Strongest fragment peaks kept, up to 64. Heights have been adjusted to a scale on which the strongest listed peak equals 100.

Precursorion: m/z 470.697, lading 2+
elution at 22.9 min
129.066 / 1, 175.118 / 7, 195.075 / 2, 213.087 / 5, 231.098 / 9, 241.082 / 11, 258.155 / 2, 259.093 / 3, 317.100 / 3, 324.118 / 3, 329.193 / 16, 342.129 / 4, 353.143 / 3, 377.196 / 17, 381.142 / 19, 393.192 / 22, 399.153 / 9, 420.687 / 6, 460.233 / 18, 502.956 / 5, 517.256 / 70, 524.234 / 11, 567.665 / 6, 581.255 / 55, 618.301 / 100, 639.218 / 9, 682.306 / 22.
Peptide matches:
1. EETGMAM(+15.99)R	75%
2. EETGM(+15.99)AMR	25%
The site of the modification is ambiguous.
Taxon: Homo sapiens
Observed mass: 939.379 Da
Annotated peaks for the leading candidate: 175.118 (y1), 231.098 (a2), 241.082 (b2-H2O), 258.155 (y2-CH4SO), 259.093 (b2), 329.193 (y3-CH4SO), 342.129 (b3-H2O), 393.192 (y3), 399.153 (b4-H2O), 460.233 (y4-CH4SO), 517.256 (y5-CH4SO), 524.234 (y4), 581.255 (y5), 618.301 (y6-CH4SO), 682.306 (y6)

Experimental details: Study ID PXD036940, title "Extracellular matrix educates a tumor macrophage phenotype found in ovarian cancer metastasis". Species sampled: Homo sapiens. The peptides result from digestion with trypsin. Acquired on Q Exactive.